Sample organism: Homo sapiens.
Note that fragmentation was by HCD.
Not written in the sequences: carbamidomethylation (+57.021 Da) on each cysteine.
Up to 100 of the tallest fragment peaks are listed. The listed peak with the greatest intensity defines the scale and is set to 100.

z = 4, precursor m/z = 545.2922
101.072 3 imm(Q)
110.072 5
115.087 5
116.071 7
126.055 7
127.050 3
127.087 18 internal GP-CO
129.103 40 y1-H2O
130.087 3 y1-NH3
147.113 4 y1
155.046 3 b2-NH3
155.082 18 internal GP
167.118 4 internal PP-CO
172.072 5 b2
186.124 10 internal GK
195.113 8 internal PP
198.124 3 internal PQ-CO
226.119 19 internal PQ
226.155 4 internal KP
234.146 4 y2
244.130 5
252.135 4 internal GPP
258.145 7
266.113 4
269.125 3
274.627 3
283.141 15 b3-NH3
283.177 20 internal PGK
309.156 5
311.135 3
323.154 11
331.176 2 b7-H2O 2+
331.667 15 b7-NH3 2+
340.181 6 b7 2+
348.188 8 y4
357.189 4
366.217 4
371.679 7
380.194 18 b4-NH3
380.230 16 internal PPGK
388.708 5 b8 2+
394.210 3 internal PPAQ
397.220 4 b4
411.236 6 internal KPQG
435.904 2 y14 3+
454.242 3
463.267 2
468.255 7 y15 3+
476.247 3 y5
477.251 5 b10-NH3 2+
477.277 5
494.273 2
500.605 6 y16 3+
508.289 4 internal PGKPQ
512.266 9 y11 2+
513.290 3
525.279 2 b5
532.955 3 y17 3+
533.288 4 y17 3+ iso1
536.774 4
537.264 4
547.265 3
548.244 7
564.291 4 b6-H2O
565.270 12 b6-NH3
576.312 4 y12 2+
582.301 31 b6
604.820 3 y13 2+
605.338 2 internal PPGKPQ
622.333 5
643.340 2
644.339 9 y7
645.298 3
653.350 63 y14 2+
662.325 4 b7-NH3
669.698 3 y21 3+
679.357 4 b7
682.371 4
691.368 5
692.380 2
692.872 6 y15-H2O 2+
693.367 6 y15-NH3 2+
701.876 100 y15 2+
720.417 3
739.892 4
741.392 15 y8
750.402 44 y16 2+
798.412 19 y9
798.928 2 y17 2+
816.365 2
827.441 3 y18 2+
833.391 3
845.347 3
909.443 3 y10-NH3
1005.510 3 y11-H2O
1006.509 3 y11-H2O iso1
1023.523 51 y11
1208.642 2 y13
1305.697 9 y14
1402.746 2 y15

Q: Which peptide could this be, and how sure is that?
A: GNKPQGPPPPGKPQGPPAQGGSK (very strong, 99%)

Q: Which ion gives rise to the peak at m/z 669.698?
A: m/z 669.698 is assigned as y21 3+, that is, the last 21 residues (KPQGPPPPGKPQGPPAQGGSK), charge 3+.

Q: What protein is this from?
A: Basic salivary proline-rich protein 1 (PRB1, P04280), residues 309 to 331.

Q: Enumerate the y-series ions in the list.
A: y1, y2, y4, y5, y7, y8, y9, y11, y12, y13, y14, y15, y16, y17, y18 and y21.

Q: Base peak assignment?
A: The ion at m/z 701.876 is y15 2+, corresponding to the last 15 residues (PPGKPQGPPAQGGSK), charge 2+.